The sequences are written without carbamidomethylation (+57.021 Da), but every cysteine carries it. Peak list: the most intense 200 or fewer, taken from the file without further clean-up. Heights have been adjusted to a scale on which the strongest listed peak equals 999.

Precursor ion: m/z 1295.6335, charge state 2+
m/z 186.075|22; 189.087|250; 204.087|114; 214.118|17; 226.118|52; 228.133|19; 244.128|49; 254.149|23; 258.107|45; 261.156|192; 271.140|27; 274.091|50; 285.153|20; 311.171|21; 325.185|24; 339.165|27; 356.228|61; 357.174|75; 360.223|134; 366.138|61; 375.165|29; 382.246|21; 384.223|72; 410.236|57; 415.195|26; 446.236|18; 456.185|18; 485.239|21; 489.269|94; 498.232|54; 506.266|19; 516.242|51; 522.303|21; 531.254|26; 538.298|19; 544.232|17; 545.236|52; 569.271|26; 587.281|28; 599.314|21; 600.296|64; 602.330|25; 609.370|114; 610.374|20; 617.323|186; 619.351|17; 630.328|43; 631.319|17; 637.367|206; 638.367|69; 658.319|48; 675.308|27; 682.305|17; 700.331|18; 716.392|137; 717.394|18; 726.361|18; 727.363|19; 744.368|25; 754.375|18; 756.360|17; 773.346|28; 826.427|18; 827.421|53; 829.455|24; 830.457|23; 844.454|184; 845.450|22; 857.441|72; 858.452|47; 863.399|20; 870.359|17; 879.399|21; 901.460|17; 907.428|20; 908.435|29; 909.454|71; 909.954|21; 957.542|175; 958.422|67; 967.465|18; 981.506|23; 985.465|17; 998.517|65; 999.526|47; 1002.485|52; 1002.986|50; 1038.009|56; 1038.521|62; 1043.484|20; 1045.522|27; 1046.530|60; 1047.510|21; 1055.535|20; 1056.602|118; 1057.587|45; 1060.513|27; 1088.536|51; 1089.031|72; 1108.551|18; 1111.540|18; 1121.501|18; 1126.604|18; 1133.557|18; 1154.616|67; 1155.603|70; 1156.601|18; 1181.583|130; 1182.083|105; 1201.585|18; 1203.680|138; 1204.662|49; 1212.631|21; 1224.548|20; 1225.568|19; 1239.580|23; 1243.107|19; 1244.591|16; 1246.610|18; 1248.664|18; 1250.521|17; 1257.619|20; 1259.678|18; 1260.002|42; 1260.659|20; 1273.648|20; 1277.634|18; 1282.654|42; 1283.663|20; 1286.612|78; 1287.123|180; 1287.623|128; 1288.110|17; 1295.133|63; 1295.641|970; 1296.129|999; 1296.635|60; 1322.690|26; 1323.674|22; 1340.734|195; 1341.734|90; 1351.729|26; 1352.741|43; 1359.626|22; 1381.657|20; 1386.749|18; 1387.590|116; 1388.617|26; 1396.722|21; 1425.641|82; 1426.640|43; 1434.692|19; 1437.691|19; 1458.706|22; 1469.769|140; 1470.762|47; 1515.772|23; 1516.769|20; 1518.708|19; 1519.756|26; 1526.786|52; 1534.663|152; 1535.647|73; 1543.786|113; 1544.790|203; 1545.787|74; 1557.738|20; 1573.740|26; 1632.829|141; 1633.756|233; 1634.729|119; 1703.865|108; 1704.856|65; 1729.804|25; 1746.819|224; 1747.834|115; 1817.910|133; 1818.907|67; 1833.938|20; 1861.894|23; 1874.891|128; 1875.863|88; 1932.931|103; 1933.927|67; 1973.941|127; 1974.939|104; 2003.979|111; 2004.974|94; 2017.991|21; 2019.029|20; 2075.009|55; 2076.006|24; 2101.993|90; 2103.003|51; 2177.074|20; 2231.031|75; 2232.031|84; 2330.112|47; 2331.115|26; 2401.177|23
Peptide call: LN(deam)WTAADNAYEHFVIQVQEVNK
Estimated confidence: 99%
Theoretical neutral mass: 2589.2500 Da
Precursor mass error: +1.0 ppm
Cleavages seen: 19 of 21
Peak annotations: 1746.819 is b15; 1340.734 is y11; 261.156 is y2; 617.323 is y5; 844.454 is y7; 1287.123 is parent-NH3²⁺; 957.542 is y8; 1534.663 is b13; 1632.829 is y13; 1469.769 is y12; 1203.680 is y10; 716.392 is y6; 360.223 is y3; 1817.910 is y15; 1181.583 is y20²⁺; 1287.623 is parent-NH3²⁺ iso1; 1874.891 is b16; 1973.941 is b17; 1056.602 is y9; 1387.590 is b12; 1747.834 is b15 iso1; 2003.979 is y17; 1703.865 is y14; 1182.083 is y20²⁺ iso1; 1974.939 is b17 iso1; 1932.931 is y16; 489.269 is y4; 2004.974 is y17 iso1; 1341.734 is y11 iso1; 2101.993 is b18; 2232.031 is b19 iso1; 1286.612 is parent-H2O²⁺; 357.174 is internal-VQE; 2231.031 is b19; 1089.031 is y19²⁺ iso1; 909.454 is y15²⁺; 958.422 is b9; 1818.907 is y15 iso1; 1933.927 is y16 iso1; 1704.856 is y14 iso1; 600.296 is y5-NH3; 1038.009 is y18²⁺; 2075.009 is y18; 498.232 is b4-H2O; 827.421 is y7-NH3; 1002.485 is y17²⁺; 1088.536 is y19²⁺; 2103.003 is b18 iso1; 516.242 is b4; 1002.986 is y17²⁺ iso1; 244.128 is y2-NH3; 658.319 is b6; 1470.762 is y12 iso1; 2330.112 is b20; 258.107 is internal-QE; 630.328 is a6; 587.281 is b5; 773.346 is b7; 339.165 is internal-VQE-H2O; 2331.115 is b20 iso1; 415.195 is b3; 569.271 is b5-H2O; 1729.804 is b15-NH3; 2076.006 is y18 iso1; 845.450 is y7 iso1; 909.954 is y15²⁺ iso1; 599.314 is y5-H2O; 228.133 is internal-QV; 826.427 is y7-H2O; 1121.501 is b10; 717.394 is y6 iso1; 214.118 is internal-VN; 870.359 is b8-NH3; 1250.521 is b11

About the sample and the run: Material from Homo sapiens was analysed. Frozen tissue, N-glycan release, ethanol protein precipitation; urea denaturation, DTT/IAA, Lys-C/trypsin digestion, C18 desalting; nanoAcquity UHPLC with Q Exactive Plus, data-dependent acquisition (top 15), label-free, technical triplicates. Experimental condition: material: lung tissue; clinical group: lung adenocarcinoma tumor; method: nanoLC-MS/MS, Q Exactive Plus, data-dependent, label-free. enzyme=trypsin. Ions fragmented via HCD.